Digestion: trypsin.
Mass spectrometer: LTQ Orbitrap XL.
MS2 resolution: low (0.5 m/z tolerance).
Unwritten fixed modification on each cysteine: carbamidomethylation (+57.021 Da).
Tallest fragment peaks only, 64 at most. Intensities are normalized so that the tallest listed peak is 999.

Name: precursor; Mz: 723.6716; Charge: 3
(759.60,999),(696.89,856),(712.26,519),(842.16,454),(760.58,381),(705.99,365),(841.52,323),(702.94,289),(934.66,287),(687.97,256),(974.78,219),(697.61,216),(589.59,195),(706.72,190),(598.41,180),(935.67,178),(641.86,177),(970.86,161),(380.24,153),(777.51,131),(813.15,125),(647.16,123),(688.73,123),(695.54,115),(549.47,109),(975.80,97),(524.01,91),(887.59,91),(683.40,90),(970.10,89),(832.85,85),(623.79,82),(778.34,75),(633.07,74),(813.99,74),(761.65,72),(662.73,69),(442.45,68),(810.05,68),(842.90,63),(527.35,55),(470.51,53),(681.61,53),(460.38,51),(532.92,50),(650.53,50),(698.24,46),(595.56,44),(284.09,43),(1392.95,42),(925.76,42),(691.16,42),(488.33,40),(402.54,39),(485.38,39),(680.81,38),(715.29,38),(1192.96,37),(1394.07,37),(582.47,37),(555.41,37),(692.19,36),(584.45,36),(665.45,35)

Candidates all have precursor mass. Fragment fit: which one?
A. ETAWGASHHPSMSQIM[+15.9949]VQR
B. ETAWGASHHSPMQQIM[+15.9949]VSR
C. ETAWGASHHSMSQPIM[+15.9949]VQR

C, which is ETAWGASHHSMSQPIM[+15.9949]VQR.

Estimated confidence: confident, 99%
Labelled peaks:
mz,ion
380.24,y6++
402.54,y3+
460.38,a4+
488.33,b4+
524.01,b10-H2O++
527.35,b5-H2O+
532.92,b10++
549.47,y4+
589.59,b11-H2O++
598.41,b11++ or b6-H2O+
623.79,y16+++
633.07,b12-H2O++
641.86,b12++
647.16,y17+++
665.45,y11++
696.89,b13-H2O++
705.99,b13++
759.60,y6+
760.58,y6+ isotope
777.51,y13++
813.15,y14++
841.52,y15++
887.59,y7+
970.10,y17++
974.78,y8+
975.80,y8+ isotope